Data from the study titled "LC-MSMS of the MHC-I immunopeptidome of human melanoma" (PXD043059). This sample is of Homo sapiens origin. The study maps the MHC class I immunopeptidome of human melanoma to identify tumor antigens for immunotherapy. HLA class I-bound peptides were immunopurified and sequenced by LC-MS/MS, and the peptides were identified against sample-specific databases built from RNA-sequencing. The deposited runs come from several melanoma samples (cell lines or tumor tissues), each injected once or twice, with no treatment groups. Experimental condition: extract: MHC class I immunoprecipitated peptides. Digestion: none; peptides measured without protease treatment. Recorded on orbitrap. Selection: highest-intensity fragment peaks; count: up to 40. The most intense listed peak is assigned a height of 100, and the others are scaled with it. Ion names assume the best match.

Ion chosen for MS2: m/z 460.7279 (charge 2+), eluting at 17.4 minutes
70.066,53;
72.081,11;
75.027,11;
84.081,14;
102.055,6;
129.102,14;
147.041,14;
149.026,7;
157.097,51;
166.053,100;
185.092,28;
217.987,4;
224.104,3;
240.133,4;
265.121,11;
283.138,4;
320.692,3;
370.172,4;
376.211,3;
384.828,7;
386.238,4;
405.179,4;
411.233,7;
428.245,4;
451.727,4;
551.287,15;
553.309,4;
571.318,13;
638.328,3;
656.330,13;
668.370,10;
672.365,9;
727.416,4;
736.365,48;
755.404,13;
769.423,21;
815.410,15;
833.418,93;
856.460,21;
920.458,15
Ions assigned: 166.05 y1 +M[Oxidation]; 265.12 y2 +V; 551.29 y5 +KGT; 736.37 y7 +GQ; 833.42 y8 +P; 185.09 b2 +SP; 370.17 b4 +GQ; 656.33 b7 +KGT; 755.40 b8 +V; 102.06 y1-CH4SO; 405.18 y4-H2O; 672.37 y7-CH4SO; 769.42 y8-CH4SO; 815.41 y8-H2O; 224.10 b3-H2O; 638.33 b7-H2O; 157.10 a2; 451.73 precursor-H2O++; 283.14 int(PGQ); 386.24 int(KGTV); 411.23 int(PGQK); 70.07 imm(P); 72.08 imm(V); 84.08 imm(K-NH3)
Sequence: SPGQKGTVM[Oxidation]
Estimated confidence: 99%
Formula: C37H65N11O14S
Calculated mass: 919.4433 Da
Intensity explained: 79%
Bond coverage: 5 of 8
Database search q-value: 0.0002
Protein: Major facilitator superfamily domain-containing protein 10 (MFSD10, Q14728)
Position in protein: 389-397
Protein's organism: Homo sapiens
Order not fixed by the main ion series: G3-Q4, K5-T7